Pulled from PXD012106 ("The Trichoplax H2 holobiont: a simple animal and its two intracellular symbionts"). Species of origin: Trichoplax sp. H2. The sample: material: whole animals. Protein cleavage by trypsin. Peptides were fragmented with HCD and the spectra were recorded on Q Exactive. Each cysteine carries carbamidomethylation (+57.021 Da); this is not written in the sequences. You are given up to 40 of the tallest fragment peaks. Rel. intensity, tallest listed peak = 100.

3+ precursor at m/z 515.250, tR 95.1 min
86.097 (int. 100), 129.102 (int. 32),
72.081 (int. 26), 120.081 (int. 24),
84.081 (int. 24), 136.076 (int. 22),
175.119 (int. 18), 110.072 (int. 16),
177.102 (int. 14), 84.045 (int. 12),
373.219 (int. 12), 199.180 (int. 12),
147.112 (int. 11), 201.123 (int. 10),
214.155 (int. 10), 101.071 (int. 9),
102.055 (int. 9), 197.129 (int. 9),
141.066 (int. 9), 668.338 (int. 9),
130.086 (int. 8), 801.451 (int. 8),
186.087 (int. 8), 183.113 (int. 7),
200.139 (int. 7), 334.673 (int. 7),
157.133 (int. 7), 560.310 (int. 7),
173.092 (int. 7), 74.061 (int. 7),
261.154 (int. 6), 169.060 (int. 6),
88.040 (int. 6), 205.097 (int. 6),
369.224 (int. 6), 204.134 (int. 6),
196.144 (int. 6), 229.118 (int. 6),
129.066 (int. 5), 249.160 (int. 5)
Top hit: ANFDKYHPGYFGK
ID confidence: fairly high, 90%
Could also be: none close
Mods: none; Chemical formula: C74H98N18O19; Bond coverage: 4 of 12; Source protein: Large ribosomal subunit protein uL15 (TRIADDRAFT_35260, B3RLA6); Residues: 43-55; Measured neutral mass: 1542.728 Da; Order taken from the database: A1-N2, F3-H7, P8-F11
Annotation:
  147.112 y1 +K
  74.061 y1^2+
  204.134 y2 +G
  668.338 y6
  334.673 y6^2+
  186.087 b2 +AN
  129.102 y1-H2O
  130.086 y1-NH3
  169.060 b2-NH3
  84.081 imm(K-NH3)
  88.040 imm(D)
  110.072 imm(H)
  120.081 imm(F)
  136.076 imm(Y)